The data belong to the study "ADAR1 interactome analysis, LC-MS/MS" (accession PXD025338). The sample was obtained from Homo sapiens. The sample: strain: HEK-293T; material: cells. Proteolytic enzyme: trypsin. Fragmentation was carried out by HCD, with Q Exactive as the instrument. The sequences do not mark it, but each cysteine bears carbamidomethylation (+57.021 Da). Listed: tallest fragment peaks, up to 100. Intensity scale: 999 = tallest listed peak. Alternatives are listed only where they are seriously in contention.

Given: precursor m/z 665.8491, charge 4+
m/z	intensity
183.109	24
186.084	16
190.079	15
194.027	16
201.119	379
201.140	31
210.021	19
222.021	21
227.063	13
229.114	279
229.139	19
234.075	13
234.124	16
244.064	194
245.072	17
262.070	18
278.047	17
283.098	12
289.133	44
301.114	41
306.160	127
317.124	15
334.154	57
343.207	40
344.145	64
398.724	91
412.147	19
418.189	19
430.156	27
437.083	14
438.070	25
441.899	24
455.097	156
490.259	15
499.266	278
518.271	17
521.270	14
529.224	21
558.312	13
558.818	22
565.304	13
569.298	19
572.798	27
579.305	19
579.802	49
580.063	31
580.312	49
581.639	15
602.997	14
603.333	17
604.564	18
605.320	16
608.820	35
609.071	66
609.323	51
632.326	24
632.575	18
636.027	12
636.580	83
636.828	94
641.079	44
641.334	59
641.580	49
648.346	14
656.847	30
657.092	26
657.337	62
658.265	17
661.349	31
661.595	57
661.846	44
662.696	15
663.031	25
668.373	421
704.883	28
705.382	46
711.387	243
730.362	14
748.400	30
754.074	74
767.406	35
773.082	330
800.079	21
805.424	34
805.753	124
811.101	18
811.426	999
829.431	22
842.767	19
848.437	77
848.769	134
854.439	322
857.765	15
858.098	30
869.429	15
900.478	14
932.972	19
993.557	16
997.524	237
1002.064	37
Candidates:
1. VEN(+0.98)GQEPVIKLENRQEARPEPAR, 0.98
Modifications: deamidation on N3 | Chemical formula: C112H186N36O39 | Calculated mass: 2659.3678 Da | Error: -0.2 ppm | Explained intensity: 57% | Bonds covered: 17 of 22 | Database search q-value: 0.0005 | Organism: Homo sapiens | Measured neutral mass: 2659.367 Da
Fragment assignments: 229.114 [b2] | 301.114 [internal-N(+0.98)GQ] | 343.207 [y3] | 344.145 [b3] | 398.724 [y7^2+] | 430.156 [internal-EN(+0.98)GQ] | 441.899 [y11^3+] | 518.271 [y9-18^2+] | 529.224 [b5] | 565.304 [y14^3+] | 569.298 [y5] | 579.305 [b15^3+] | 580.063 [y20^4+] | 580.312 [y20^4+ M+1] | 602.997 [y15^3+] | 603.333 [y15^3+ M+1] | 605.320 [y10^2+] | 608.820 [y21^4+] | 609.071 [y21^4+ M+1] | 609.323 [y21^4+ M+2] | 636.027 [y16^3+] | 641.079 [y22^4+] | 641.334 [y22^4+ M+1] | 641.580 [y22^4+ M+2] | 658.265 [b6] | 661.349 [parent-18^4+] | 661.595 [parent-17^4+] | 661.846 [parent-17^4+ M+1] | 668.373 [y17^3+] | 711.387 [y18^3+] | 754.074 [y19^3+] | 773.082 [y20^3+] | 805.753 [b21^3+] | 811.426 [y21^3+] | 829.431 [b22^3+] | 854.439 [y22^3+] | 932.972 [b16^2+] | 993.557 [y17-17^2+] | 1002.064 [y17^2+]